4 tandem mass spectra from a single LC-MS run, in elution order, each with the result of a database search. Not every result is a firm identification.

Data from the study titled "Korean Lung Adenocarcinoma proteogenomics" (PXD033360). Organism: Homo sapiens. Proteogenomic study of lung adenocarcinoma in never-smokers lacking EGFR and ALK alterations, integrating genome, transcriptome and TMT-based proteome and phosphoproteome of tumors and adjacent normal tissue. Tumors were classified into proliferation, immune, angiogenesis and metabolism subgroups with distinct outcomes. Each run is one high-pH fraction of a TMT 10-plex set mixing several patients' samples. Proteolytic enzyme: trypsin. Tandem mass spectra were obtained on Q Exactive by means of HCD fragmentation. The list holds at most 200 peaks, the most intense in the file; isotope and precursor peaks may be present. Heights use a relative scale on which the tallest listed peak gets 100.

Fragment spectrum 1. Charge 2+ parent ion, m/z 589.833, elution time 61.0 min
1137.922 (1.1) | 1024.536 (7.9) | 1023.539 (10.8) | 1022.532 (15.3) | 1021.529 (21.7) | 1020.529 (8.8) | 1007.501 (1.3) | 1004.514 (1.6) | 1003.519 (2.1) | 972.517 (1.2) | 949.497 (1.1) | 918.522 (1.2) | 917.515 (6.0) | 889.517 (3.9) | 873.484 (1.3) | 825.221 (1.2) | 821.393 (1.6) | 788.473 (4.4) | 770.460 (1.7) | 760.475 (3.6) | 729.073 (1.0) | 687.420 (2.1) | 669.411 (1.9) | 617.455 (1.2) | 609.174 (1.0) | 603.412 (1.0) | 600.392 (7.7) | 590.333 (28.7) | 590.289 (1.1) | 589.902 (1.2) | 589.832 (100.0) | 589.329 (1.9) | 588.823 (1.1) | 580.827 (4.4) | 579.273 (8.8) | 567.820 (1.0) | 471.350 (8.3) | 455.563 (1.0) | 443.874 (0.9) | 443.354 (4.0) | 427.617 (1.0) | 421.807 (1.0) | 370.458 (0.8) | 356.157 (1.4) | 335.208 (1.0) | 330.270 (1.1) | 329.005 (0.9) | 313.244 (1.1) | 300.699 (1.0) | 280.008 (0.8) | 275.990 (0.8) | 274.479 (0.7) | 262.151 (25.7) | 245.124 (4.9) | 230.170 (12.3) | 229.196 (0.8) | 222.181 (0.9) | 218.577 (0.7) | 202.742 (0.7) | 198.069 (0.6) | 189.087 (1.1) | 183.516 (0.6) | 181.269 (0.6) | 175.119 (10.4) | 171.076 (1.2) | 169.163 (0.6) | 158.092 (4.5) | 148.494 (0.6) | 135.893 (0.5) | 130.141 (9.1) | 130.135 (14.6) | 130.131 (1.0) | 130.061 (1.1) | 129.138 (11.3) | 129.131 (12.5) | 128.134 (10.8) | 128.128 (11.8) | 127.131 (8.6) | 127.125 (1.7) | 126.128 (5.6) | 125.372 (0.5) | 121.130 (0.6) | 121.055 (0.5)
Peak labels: 175.119: y1 +R; 262.151: y2 +S; 579.273: y5 +STE; 821.393: y7 +LE; 471.350: b2 +[TMT6plex]-KL; 600.392: b3 +E; 687.420: b4 +S; 788.473: b5 +T; 917.515: b6 +E; 158.092: y1-NH3; 245.124: y2-NH3; 669.411: b4-H2O; 335.208: b4-H2O++; 770.460: b5-H2O; 330.270: a1; 443.354: a2; 760.475: a5; 889.517: a6; 580.827: p-H2O++; 589.832: p++; 171.076: internal ST-H2O; 189.087: internal ST; 230.170: tag ion; 126.128: tag reporter; 127.125: tag reporter; 127.131: tag reporter; 128.128: tag reporter; 128.134: tag reporter; 129.131: tag reporter; 129.138: tag reporter; 130.131: tag reporter; 130.135: tag reporter; 130.141: tag reporter; 590.333: p++ M+1; 918.522: b6 M+1
ID: [TMT6plex]-KLESTESR
Probability correct: 0.80
Alternative assignments: K[TMT6plex]LESTESR (0.05); something else (0.15)
The site of the modification is ambiguous.
Neutral mass: 1177.651 Da

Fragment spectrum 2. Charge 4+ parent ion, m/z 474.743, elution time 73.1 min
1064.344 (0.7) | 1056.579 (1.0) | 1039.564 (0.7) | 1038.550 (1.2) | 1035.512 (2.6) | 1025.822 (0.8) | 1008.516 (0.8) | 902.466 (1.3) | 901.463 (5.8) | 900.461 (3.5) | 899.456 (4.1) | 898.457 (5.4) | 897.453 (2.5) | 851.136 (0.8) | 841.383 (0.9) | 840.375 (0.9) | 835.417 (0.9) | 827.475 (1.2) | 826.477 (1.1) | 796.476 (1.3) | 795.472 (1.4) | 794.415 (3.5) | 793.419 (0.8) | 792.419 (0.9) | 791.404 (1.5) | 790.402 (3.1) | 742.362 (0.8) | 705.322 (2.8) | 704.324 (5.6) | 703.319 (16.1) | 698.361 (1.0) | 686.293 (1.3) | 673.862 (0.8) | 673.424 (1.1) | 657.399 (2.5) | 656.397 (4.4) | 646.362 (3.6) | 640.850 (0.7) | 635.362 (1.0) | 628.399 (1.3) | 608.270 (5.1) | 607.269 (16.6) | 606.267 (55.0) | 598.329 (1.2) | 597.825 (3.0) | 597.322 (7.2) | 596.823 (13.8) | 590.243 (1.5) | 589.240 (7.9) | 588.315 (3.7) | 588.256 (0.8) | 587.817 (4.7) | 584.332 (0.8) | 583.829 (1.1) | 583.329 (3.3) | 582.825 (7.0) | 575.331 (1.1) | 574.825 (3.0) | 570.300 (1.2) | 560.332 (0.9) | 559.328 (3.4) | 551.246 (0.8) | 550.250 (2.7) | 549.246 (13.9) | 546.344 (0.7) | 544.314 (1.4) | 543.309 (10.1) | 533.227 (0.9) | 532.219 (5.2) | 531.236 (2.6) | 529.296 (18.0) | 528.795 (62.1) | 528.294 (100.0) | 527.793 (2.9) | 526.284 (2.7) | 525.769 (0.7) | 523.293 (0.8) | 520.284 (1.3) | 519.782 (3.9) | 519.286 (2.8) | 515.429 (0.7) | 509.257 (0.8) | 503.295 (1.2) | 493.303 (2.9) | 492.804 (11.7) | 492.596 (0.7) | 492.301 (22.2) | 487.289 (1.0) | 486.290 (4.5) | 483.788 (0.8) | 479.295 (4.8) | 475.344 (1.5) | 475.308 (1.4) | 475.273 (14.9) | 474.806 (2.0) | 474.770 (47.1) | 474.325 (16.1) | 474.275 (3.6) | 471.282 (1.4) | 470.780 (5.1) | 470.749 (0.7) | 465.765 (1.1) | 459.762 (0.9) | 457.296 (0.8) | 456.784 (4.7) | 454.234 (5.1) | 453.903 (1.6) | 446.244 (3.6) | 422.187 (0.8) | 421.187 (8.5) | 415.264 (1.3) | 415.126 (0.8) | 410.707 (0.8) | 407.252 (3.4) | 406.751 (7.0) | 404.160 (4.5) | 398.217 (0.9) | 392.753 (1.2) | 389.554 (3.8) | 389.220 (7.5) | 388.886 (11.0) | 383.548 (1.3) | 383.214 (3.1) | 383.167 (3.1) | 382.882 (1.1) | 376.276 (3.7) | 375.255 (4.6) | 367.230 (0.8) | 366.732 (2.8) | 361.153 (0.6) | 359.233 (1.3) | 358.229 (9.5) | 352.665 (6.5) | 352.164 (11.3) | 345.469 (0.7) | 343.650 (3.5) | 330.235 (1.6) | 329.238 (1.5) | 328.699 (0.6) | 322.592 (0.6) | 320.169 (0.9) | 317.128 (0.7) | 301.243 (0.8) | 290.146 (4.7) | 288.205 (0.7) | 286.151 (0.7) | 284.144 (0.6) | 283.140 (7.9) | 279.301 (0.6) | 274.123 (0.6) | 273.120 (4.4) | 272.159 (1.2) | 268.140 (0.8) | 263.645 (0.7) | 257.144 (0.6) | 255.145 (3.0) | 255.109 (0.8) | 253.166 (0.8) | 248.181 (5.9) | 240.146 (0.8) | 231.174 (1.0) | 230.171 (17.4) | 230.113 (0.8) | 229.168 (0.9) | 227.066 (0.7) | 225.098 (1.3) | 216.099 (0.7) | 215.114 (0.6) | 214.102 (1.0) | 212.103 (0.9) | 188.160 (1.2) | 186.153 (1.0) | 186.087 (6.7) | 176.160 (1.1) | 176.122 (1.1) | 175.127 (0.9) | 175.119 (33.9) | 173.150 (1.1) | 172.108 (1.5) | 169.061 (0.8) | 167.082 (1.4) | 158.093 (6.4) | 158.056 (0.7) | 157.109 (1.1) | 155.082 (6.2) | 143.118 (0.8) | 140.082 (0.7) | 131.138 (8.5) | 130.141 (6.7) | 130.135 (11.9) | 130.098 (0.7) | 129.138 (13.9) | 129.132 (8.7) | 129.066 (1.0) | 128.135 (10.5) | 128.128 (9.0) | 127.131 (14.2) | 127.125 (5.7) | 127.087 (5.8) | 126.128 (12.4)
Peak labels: 175.119: y1 +R; 290.146: y2 +D; 421.187: y3 +M; 549.246: y4 +Q; 606.267: y5 +G; 703.319: y6 +P; 352.164: y6++; 840.375: y7 +H; 358.229: b1 +[TMT6plex]-Q; 486.290: b2 +Q; 543.309: b3 +G; 656.397: b4 +L; 406.751: b5++ +R; 470.780: b6++ +Q; 528.294: b7++ +D; 596.823: b8++ +H; 398.217: b8+++; 673.862: b10++ +PG; 157.109: y1-H2O; 158.093: y1-NH3; 273.120: y2-NH3; 404.160: y3-NH3; 531.236: y4-H2O; 532.219: y4-NH3; 588.256: y5-H2O; 589.240: y5-NH3; 686.293: y6-NH3; 343.650: y6-NH3++; 526.284: b3-NH3; 795.472: b5-NH3; 1038.550: b7-NH3; 519.286: b7-H2O++; 519.782: b7-NH3++; 587.817: b8-H2O++; 330.235: a1; 628.399: a4; 127.087: internal PG-CO; 155.082: internal PG; 186.087: internal QG; 283.140: internal PGQ; 317.128: internal GQM; 230.171: tag ion; 126.128: tag reporter; 127.125: tag reporter; 127.131: tag reporter; 128.128: tag reporter; 128.135: tag reporter; 129.132: tag reporter; 129.138: tag reporter; 130.135: tag reporter; 130.141: tag reporter; 131.138: tag reporter; 176.122: y1 M+1; 231.174: tag ion M+1; 274.123: y2-NH3 M+1; 284.144: internal PGQ M+1; 352.665: y6++ M+1; 359.233: b1 M+1; 407.252: b5++ M+1; 422.187: y3 M+1; 471.282: b6++ M+1; 487.289: b2 M+1; 520.284: b7-NH3++ M+1; 528.795: b7++ M+1; 529.296: b7++ M+2; 533.227: y4-NH3 M+1; 544.314: b3 M+1; 550.250: y4 M+1; 588.315: b8-H2O++ M+1; 590.243: y5-NH3 M+1; 597.322: b8++ M+1; 597.825: b8++ M+2; 598.329: b8++ M+3; 607.269: y5 M+1; 608.270: y5 M+2; 657.399: b4 M+1; 704.324: y6 M+1; 705.322: y6 M+2; 796.476: b5-NH3 M+1; 841.383: y7 M+1
ID: [TMT6plex]-QQGLRQDHPGQMDR selected as M+1
Probability correct: 0.99
Bond coverage: 13 of 13
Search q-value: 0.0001
Neutral mass: 1894.943 Da (M+1 peak)
Stretches of unproven order: none

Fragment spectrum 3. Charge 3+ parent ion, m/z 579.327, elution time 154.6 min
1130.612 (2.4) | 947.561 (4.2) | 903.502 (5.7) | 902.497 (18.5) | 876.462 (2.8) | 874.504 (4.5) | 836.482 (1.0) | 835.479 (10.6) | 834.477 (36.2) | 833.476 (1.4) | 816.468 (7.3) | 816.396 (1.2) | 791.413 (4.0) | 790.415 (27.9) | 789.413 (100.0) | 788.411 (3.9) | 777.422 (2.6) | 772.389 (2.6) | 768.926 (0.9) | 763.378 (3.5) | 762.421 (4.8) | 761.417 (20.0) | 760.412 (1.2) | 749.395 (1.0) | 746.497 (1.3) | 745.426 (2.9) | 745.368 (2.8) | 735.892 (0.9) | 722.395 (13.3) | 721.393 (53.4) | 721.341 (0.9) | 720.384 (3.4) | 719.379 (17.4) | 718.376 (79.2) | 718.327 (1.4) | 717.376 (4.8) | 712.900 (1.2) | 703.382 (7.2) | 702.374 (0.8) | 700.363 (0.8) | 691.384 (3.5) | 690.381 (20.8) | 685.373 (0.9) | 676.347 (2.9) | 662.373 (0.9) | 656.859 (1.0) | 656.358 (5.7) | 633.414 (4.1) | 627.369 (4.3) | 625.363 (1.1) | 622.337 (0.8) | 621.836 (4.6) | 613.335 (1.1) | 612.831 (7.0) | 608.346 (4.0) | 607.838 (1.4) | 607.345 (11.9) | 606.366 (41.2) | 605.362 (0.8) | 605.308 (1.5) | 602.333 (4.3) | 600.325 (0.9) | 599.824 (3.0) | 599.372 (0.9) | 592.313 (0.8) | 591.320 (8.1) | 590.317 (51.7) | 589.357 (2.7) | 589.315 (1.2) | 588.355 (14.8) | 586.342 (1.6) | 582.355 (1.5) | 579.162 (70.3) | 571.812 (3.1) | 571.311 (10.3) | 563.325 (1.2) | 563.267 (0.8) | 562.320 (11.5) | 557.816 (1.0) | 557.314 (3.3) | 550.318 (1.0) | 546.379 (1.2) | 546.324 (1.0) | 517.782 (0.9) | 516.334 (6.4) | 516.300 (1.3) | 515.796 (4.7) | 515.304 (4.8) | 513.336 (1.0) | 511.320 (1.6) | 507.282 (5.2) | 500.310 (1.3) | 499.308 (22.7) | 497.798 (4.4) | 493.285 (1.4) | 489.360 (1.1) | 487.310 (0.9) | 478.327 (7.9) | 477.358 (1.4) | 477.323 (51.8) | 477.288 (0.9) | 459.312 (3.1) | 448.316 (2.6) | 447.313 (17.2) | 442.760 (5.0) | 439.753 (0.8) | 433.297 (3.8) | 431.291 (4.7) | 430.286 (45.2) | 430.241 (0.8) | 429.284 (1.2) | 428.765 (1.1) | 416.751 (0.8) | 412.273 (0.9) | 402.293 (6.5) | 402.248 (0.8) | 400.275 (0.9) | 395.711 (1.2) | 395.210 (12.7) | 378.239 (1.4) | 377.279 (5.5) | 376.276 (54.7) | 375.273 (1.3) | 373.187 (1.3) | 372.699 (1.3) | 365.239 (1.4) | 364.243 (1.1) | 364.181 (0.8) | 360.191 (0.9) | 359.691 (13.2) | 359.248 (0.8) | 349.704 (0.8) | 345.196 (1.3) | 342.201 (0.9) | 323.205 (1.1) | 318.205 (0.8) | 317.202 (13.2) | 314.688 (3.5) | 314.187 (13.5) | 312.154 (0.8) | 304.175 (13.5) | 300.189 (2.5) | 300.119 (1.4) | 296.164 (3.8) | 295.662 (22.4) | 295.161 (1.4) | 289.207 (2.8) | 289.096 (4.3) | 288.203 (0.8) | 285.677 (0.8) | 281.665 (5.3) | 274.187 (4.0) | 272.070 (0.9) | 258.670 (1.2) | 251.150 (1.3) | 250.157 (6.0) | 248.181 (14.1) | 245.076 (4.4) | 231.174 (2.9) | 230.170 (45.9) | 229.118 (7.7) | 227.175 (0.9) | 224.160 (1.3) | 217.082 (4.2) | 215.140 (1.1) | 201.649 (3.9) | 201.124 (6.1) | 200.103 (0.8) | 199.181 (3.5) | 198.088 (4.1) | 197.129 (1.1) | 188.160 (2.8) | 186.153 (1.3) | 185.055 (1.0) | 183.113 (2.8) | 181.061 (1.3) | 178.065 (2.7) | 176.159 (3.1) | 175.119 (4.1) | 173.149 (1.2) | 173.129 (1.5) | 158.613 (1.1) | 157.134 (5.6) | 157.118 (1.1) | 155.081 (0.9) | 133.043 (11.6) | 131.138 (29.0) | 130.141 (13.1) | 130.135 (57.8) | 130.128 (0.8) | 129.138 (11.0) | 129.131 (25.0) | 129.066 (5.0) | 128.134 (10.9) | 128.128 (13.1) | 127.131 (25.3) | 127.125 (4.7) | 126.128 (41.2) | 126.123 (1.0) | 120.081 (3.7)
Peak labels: 376.276: y1 +K[TMT6plex]; 477.323: y2 +T; 606.366: y3 +E; 721.393: y4 +D; 834.477: y5 +L; 947.561: y6 +I; 317.202: b1 +[TMT6plex]-S; 430.286: b2 +L; 590.317: b3 +C[Carbamidomethyl]; 718.376: b4 +Q; 789.413: b5 +A; 902.497: b6 +I; 1130.612: b8 +LD; 359.248: y1-NH3; 459.312: y2-H2O; 588.355: y3-H2O; 703.382: y4-H2O; 816.468: y5-H2O; 412.273: b2-H2O; 700.363: b4-H2O; 772.389: b5-NH3; 289.207: a1; 402.293: a2; 562.320: a3; 690.381: a4; 761.417: a5; 874.504: a6; 199.181: internal IL-CO; 200.103: internal QA; 201.124: internal LD-CO; 217.082: internal DE-CO; 227.175: internal IL; 229.118: internal LD; 245.076: internal DE; 289.096: internal C[Carbamidomethyl]Q; 342.201: internal ILD; 133.043: imm C(cam); 230.170: tag ion; 126.123: tag reporter; 126.128: tag reporter; 127.125: tag reporter; 127.131: tag reporter; 128.128: tag reporter; 128.134: tag reporter; 129.131: tag reporter; 129.138: tag reporter; 130.128: tag reporter; 130.135: tag reporter; 130.141: tag reporter; 131.138: tag reporter; 231.174: tag ion M+1; 318.205: b1 M+1; 377.279: y1 M+1; 431.291: b2 M+1; 478.327: y2 M+1; 563.325: a3 M+1; 589.357: y3-H2O M+1; 591.320: b3 M+1; 691.384: a4 M+1; 719.379: b4 M+1; 720.384: b4 M+2; 722.395: y4 M+1; 762.421: a5 M+1; 790.415: b5 M+1; 791.413: b5 M+2; 835.479: y5 M+1; 836.482: y5 M+2; 903.502: b6 M+1
ID: [TMT6plex]-SLC[Carbamidomethyl]QAILDETK[TMT6plex]
Probability correct: 0.99
Bond coverage: 10 of 10
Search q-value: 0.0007
Neutral mass: 1734.959 Da
Stretches of unproven order: none

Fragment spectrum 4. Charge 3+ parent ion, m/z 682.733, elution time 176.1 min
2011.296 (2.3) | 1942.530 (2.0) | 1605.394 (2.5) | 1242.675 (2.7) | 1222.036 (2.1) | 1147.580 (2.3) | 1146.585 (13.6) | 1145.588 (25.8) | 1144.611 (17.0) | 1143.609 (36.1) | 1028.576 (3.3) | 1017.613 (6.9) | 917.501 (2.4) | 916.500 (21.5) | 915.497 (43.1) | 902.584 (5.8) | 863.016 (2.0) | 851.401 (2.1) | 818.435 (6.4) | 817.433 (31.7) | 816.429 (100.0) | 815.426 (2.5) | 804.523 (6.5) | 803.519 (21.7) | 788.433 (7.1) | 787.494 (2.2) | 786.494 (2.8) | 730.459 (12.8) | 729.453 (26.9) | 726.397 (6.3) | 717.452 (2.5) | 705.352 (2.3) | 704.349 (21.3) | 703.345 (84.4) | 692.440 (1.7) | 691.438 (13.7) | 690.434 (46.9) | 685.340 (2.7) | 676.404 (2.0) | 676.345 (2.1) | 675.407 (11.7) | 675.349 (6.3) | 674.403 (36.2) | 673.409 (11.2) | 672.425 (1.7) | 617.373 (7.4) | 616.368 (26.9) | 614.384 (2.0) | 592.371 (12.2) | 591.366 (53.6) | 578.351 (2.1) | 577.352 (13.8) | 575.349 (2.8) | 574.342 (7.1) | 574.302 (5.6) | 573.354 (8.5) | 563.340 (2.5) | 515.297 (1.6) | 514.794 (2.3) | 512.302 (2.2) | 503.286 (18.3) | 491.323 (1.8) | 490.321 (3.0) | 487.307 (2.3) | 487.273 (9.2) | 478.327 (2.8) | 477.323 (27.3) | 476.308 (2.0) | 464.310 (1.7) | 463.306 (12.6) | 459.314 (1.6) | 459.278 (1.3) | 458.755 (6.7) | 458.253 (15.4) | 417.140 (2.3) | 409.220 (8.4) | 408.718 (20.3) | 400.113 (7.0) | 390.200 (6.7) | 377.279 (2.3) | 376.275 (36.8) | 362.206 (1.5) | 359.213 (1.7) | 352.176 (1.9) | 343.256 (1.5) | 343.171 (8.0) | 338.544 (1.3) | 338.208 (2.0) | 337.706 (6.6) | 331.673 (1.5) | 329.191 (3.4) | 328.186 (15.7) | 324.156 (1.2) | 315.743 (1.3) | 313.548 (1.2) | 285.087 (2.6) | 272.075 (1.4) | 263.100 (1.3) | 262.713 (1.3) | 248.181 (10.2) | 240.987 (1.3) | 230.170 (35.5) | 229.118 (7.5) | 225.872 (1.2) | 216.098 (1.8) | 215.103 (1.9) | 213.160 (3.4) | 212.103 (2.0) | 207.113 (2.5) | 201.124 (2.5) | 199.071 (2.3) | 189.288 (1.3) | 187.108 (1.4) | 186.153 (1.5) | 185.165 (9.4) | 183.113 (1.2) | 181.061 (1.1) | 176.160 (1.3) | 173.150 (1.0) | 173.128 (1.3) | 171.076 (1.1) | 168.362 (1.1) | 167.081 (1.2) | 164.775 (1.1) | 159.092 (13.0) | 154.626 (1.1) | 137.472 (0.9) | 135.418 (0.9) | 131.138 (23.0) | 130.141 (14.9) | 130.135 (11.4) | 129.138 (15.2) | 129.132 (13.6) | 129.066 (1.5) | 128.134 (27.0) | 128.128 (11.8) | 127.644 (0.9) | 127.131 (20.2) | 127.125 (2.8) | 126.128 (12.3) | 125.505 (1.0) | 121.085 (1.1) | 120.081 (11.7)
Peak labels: 376.275: y1 +K[TMT6plex]; 477.323: y2 +T; 591.366: y3 +N; 690.434: y4 +V; 803.519: y5 +I; 902.584: y6 +V; 1017.613: y7 +D; 359.213: b1 +[TMT6plex]-E; 487.273: b3 +GA; 574.302: b4 +S; 703.345: b5 +E; 816.429: b6 +L; 915.497: b7 +V; 1028.576: b8 +I; 1143.609: b9 +D; 1242.675: b10 +V; 459.314: y2-H2O; 573.354: y3-H2O; 574.342: y3-NH3; 672.425: y4-H2O; 673.409: y4-NH3; 786.494: y5-NH3; 685.340: b5-H2O; 459.278: a3; 675.349: a5; 788.433: a6; 129.066: internal GA; 185.165: internal LV-CO; 187.108: internal DV-CO; 201.124: internal ID-CO; 213.160: internal LV; 215.103: internal DV; 216.098: internal NT; 229.118: internal ID; 328.186: internal VID; 230.170: tag ion; 126.128: tag reporter; 127.125: tag reporter; 127.131: tag reporter; 128.128: tag reporter; 128.134: tag reporter; 129.132: tag reporter; 129.138: tag reporter; 130.135: tag reporter; 130.141: tag reporter; 131.138: tag reporter; 329.191: internal VID M+1; 377.279: y1 M+1; 478.327: y2 M+1; 575.349: y3-NH3 M+1; 592.371: y3 M+1; 691.438: y4 M+1; 692.440: y4 M+2; 704.349: b5 M+1; 705.352: b5 M+2; 787.494: y5-NH3 M+1; 804.523: y5 M+1; 817.433: b6 M+1; 818.435: b6 M+2; 916.500: b7 M+1; 917.501: b7 M+2; 1144.611: b9 M+1
ID: [TMT6plex]-EGASELVIDVIVNTK[TMT6plex] selected as M+1
Probability correct: 0.99
Bond coverage: 13 of 14
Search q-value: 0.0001
Neutral mass: 2045.177 Da (M+1 peak)
Stretches of unproven order: G2-A3